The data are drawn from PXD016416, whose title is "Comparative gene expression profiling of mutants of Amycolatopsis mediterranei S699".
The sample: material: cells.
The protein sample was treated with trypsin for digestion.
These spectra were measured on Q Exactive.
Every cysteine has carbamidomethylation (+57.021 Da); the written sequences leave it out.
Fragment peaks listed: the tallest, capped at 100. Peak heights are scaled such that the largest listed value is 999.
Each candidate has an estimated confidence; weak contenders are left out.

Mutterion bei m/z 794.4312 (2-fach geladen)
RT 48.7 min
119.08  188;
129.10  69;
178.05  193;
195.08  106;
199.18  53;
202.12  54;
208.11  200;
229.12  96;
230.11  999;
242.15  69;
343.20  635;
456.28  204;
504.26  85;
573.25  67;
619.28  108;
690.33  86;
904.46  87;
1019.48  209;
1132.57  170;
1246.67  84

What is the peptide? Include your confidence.
TQLLLDTIADKEEV, probability 99%

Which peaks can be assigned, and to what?
230.11 (b2); 343.20 (b3); 1019.48 (y9); 456.28 (b4); 1132.57 (y10); 619.28 (y5); 229.12 (y2-H2O); 904.46 (y8); 690.33 (y6); 504.26 (y4); 242.15 (internal QL); 202.12 (a2)

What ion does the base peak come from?
The peak at m/z 230.11 belongs to b2, i.e. the first 2 residues (TQ), charge 1+.

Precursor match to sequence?
Compared with the calculated m/z (794.4274), the error amounts to +4.7 ppm.

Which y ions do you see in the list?
y4, y5, y6, y8, y9 and y10.

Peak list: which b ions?
b2, b3 and b4.